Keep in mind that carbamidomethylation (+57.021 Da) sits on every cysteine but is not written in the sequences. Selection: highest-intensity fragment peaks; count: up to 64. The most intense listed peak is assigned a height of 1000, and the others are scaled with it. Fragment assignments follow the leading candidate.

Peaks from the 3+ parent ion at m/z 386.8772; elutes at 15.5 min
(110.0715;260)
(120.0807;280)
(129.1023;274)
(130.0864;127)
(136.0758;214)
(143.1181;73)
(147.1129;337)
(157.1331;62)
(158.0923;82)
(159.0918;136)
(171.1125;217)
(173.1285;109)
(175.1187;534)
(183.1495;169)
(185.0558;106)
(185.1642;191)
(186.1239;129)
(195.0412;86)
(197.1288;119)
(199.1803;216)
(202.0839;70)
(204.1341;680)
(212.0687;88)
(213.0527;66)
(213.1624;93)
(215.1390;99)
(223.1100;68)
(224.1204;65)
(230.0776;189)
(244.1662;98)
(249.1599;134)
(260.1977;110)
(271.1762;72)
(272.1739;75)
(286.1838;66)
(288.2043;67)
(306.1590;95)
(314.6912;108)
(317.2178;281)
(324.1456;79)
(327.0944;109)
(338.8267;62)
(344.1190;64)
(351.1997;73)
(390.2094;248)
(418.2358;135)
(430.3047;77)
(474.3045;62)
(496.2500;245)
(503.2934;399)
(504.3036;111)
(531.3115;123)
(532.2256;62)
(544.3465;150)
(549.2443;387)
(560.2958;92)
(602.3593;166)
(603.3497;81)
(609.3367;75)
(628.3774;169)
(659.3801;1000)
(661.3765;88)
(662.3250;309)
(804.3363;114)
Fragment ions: y1 = 147.1129 | y2 = 204.1341 | y3 = 317.2178 | b2 = 324.1456 | y1-H2O = 129.1023 | y1-NH3 = 130.0864 | y2-H2O = 186.1239 | H immonium = 110.0715 | W immonium = 159.0918
Possible identities:
#1 WHPGAHVGLGK (prob. 90%)
PTMs: none | Monoisotopic mass: 1157.6094 Da | Precursor error: +0.3 ppm | Matched intensity: 21% | Bond coverage: 4 of 10 | Source protein: Large ribosomal subunit protein bL27m (MRPL27, Q32PC3) | Location: 75-85 | Organism: Bos taurus | Stretches of unproven order: W1-H2, P3-G8

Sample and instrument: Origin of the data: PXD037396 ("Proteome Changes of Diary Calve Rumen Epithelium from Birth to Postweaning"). In terms of species, the sample is from Bos taurus. Sample conditions: strain: Holstein; material: rumen epithelium. Enzymatic digestion was performed using trypsin. Spectra were recorded on Q Exactive HF using HCD fragmentation.